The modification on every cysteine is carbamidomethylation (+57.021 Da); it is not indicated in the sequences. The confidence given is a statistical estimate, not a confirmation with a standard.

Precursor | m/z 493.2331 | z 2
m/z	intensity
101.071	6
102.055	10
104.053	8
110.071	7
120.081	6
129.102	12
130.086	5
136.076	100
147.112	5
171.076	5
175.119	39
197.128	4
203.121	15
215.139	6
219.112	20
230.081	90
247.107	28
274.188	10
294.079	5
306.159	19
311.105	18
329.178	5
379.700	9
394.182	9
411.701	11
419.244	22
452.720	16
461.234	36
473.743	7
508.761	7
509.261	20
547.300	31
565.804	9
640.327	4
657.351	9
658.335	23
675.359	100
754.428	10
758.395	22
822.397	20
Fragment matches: immonium Q = 101.071 | immonium M = 104.053 | immonium Y = 136.076 | y1 = 175.119 | b2-64 = 247.107 | y2 = 306.159 | b2 = 311.105 | y6-64(2+) = 379.700 | y6(2+) = 411.701 | y3 = 419.244 | prec-64(2+) = 461.234 | y4 = 547.300 | y5-17 = 658.335 | y5 = 675.359 | y6-64 = 758.395 | y6 = 822.397
Match: YM[+15.9949]QQLMR (prob. 99%)
Calculated mass: 984.4521 Da | Backbone bonds with an ion: 6 of 6 | Organism: Marchantia polymorpha | Neutral mass: 984.452 Da | Order not fixed by the main ion series: none

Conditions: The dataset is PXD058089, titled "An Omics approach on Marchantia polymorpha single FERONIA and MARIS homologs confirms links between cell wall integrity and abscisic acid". The sample was taken from Marchantia polymorpha. Sample details: run type: fraction series; material: thallus with rhizoids; pooled conditions: Tak-1, Tak-2, Mpfer-1, Mpmri-1; extract: strong cation exchange fractionation; fraction: SCX fraction 8. The digesting enzyme was trypsin. How were the spectra acquired? On Q Exactive Plus, using HCD.